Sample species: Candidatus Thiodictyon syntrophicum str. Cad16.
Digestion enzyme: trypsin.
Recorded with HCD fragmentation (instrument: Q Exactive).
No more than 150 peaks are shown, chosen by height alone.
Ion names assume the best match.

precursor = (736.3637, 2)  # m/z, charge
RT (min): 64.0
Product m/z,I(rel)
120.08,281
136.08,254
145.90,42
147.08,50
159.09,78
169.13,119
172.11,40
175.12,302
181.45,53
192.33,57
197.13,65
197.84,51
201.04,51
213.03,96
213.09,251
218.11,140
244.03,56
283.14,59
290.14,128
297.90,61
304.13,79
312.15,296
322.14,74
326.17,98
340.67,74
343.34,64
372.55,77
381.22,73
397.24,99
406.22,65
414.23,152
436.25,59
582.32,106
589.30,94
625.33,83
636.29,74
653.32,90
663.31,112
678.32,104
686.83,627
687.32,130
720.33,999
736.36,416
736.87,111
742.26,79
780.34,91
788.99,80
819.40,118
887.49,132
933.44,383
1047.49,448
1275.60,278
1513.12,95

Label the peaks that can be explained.
y1 +R	175.12
y2 +D	290.14
y5 +LME	663.31
y6 +G	720.33
y7 +V	819.40
y8 +N	933.44
y9 +N	1047.49
y11 +DL	1275.60
y12(2+) +P	686.83
b2 +VP	197.13
b3 +D	312.15
b6 +LNN	653.32
y12-NH3(2+)	678.32
b6-NH3	636.29
a2	169.13
a6	625.33
precursor(2+)	736.36
int(PD)	213.09
int(PDL)	326.17
y12(2+) iso1	687.32
precursor(2+) iso1	736.87

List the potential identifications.
VPDLNNVGLMEDR
Conf.: 0.99
Competing matches: n/a

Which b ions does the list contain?
b2, b3 and b6.